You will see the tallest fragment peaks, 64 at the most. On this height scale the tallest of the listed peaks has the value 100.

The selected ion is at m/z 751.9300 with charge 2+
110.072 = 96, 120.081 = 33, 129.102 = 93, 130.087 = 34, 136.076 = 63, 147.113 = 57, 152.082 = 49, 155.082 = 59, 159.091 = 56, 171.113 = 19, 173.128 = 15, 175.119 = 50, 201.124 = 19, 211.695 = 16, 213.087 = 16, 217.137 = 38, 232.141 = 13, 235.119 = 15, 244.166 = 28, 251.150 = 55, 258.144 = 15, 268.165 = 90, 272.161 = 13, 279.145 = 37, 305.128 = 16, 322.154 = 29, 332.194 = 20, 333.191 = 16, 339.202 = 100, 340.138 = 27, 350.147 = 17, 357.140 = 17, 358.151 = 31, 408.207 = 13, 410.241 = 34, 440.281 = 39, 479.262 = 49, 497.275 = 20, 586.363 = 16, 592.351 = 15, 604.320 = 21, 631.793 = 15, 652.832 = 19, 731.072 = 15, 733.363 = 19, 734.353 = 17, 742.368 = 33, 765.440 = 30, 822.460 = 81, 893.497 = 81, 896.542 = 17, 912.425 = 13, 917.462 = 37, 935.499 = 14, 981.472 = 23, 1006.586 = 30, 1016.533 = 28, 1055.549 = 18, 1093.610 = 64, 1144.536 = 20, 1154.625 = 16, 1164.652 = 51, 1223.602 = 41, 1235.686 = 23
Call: (+26.02)-AGLAASLAGPHSIVGR, good, 85%
Calculated monoisotopic mass: 1501.8365 Da; Intensity explained: 47%; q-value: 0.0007; Source protein: Extracellular superoxide dismutase [Cu-Zn] (SOD3, P08294); Species: Homo sapiens
Marked peaks: immonium H 110.07; b2 155.08; GL internal 171.11; SL-CO internal 173.13; y1 175.12; SL internal 201.12; y2 232.14; PH internal 235.12; b3 268.17; ASL internal 272.16; PHS internal 322.15; b4 339.20; b5 410.24; b6-H2O 479.26; b6 497.28; b7-H2O 592.35; y7 765.44; y8 822.46; y9 893.50; y10 1006.59; y11 1093.61; b13-H2O 1154.63; y12 1164.65; y13 1235.69

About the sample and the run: Sample species: Homo sapiens. The study seeks to identify noncanonical micropeptides translated from small open reading frames, including those from noncoding RNAs, using a large predicted-ORF reference library and ultrafiltration-enriched tandem mass spectrometry. Samples include normal gastric tissue, gastric cancer tissue and gastric cancer cell lines; detected peptides were further studied by CRISPR screening for roles in cell proliferation. Recorded for this sample: extract: 3-10 kDa ultrafiltration fraction. Proteins were proteolysed with trypsin. Instrument and fragmentation method: Orbitrap Fusion Lumos, HCD.